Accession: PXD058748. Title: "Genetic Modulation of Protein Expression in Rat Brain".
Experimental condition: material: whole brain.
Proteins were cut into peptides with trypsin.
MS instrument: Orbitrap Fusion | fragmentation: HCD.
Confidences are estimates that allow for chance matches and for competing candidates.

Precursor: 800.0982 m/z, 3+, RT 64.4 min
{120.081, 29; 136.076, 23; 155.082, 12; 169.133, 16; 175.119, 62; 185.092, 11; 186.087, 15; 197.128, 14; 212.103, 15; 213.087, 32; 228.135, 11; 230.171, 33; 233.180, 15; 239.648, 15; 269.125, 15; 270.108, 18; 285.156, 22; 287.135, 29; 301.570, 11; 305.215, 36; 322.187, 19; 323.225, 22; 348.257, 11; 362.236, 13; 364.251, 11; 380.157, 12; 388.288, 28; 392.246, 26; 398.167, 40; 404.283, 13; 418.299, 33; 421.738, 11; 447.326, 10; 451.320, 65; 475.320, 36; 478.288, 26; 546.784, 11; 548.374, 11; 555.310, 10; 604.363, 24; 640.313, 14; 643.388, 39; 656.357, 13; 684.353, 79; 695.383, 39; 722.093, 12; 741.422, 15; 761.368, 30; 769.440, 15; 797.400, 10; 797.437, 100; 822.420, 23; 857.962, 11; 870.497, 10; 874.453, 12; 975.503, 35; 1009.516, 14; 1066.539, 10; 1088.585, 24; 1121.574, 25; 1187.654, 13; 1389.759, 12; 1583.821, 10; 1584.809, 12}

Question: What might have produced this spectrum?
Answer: [TMTpro]-SYELPDGQVITIGNERFR [near certain]

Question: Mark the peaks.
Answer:
- immonium F, 120.081
- immonium Y, 136.076
- y1, 175.119
- internal PD-CO, 185.092
- internal GQ, 186.087
- internal PD, 213.087
- internal QV, 228.135
- y3 2+, 239.648
- internal PDG, 270.108
- internal GQV, 285.156
- cleaved tag, 305.215
- y2, 322.187
- a1, 364.251
- b1, 392.246
- internal PDGQ, 398.167
- y3, 478.288
- b2, 555.310
- a3, 656.357
- b3, 684.353
- y12 2+, 695.383
- y6-NH3, 761.368
- a4, 769.440
- b4, 797.437
- y15 2+, 857.962
- y7-NH3, 874.453
- y8-NH3, 975.503
- b6, 1009.516
- b7, 1066.539
- y9-NH3, 1088.585
- y10-NH3, 1187.654
- y12, 1389.759
- y14-H2O, 1583.821
- y14-NH3, 1584.809

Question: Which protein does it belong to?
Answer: Actin, cytoplasmic 2 (Actg1, P63259), residues 239 to 256; number of other genes with the same peptide: 11.

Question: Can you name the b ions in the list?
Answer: b1, b2, b3, b4, b6 and b7.